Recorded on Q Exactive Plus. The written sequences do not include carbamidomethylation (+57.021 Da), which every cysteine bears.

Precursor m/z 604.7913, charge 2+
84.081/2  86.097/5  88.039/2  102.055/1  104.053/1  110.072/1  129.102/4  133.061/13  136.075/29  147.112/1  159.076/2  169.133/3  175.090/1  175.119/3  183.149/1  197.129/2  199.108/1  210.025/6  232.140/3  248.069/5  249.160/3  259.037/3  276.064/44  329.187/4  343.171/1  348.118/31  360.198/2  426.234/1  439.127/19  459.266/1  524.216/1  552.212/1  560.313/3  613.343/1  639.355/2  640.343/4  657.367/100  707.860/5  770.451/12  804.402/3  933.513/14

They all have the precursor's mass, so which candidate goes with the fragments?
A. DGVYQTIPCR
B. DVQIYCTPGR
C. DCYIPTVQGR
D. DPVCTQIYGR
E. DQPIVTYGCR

Candidate C. The counts of b and y ions that match are 1 for A, 4 for B, 12 for C, 2 for D and 1 for E.

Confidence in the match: firm, 99%
Peak labels: [(175.12, "y1"), (232.14, "y2"), (360.20, "y3"), (459.27, "y4"), (560.31, "y5"), (657.37, "y6"), (329.19, "y6++"), (770.45, "y7"), (933.51, "y8"), (276.06, "b2"), (439.13, "b3"), (552.21, "b4"), (343.17, "y3-NH3"), (639.36, "y6-H2O"), (640.34, "y6-NH3"), (88.04, "a1"), (248.07, "a2"), (524.22, "a4"), (199.11, "PT internal"), (426.23, "PTVQ internal"), (86.10, "imm(L/I)"), (136.08, "imm(Y)")]